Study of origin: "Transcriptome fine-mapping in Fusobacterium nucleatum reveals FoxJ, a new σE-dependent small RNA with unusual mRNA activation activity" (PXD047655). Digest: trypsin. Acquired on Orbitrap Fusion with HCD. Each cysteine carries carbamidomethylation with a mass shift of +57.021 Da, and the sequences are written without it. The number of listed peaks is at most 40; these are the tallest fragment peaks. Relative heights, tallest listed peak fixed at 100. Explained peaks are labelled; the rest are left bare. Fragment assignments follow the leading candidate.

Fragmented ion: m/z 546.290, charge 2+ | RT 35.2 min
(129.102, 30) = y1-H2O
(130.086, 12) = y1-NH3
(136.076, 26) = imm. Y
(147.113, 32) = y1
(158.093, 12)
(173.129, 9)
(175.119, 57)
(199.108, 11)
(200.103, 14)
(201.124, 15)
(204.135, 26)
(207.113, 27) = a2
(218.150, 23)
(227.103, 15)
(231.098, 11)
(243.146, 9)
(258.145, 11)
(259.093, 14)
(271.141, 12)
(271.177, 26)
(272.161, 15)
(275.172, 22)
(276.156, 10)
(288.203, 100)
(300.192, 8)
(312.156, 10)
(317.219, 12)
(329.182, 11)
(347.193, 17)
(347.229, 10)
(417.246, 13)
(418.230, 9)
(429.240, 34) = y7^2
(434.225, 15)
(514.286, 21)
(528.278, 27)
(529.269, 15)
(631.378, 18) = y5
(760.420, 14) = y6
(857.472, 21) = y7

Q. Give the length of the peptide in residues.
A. It has 9 residues.

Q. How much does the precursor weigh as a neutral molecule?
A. Computed: 1090.565 Da. Method: (m/z − 1.00728) × 2.

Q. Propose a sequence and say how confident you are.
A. YAPELENKK
Reliability: 99%

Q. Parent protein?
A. NMT1/THI5-like protein (HMPREF0397_0386, D5RB01), residues 268 to 276.

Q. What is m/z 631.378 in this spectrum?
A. Peak at m/z 631.378, assigned y5: the last 5 residues (LENKK), charge 1+.